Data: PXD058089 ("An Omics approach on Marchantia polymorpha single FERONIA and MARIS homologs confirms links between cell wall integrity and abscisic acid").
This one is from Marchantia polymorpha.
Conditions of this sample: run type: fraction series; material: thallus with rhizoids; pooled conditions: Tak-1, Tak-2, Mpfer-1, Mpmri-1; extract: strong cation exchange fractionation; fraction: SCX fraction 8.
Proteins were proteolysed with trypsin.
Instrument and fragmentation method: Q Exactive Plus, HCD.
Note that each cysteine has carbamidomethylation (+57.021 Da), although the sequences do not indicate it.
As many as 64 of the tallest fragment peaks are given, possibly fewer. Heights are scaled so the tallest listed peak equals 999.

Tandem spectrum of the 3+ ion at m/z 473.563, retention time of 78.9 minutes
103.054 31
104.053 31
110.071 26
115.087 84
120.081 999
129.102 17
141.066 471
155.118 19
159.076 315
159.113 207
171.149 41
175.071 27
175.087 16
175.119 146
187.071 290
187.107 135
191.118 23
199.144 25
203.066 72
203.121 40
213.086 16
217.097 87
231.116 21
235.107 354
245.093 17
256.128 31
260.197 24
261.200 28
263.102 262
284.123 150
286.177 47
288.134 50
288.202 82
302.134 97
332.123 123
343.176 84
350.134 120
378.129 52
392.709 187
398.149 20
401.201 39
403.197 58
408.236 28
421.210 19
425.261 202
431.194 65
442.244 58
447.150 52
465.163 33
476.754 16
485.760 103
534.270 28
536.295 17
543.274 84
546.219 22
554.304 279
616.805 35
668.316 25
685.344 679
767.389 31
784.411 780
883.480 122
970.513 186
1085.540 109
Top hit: ADFDSVVMEHLR [confident, 99%]
Elemental formula: C61H95N17O20S | Calculated monoisotopic mass: 1417.6660 Da | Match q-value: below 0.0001 | Protein: Geranylgeranyl transferase type-2 subunit beta (AXG93_613s1110, A0A176VKL8) | Protein positions: 25-36 | Taxon: Marchantia polymorpha | Residues the ladder does not order: A1-D2
Annotation:
104.053,imm. M
110.071,imm. H
120.081,imm. F
159.076,a2
159.113,SV-CO internal
171.149,VV-CO internal
175.071,DS-CO internal
175.119,y1
187.071,b2
187.107,SV internal
199.144,VV internal
203.066,DS internal
203.121,VM-CO internal
231.116,VM internal
235.107,DF-CO internal
263.102,DF internal
284.123,DSV-H2O internal
286.177,SVV internal
288.202,y2
302.134,DSV internal
332.123,FDS-H2O internal
343.176,y5++
350.134,FDS internal
378.129,DFD internal
392.709,y6++
398.149,MEH internal
401.201,DSVV internal
408.236,y3-NH3
425.261,y3
442.244,y7++
465.163,DFDS internal
476.754,y8-H2O++
485.760,y8++
534.270,y9-H2O++
536.295,y4-H2O
543.274,y9++
554.304,y4
616.805,y10++
668.316,y5-NH3
685.344,y5
767.389,y6-NH3
784.411,y6
883.480,y7
970.513,y8
1085.540,y9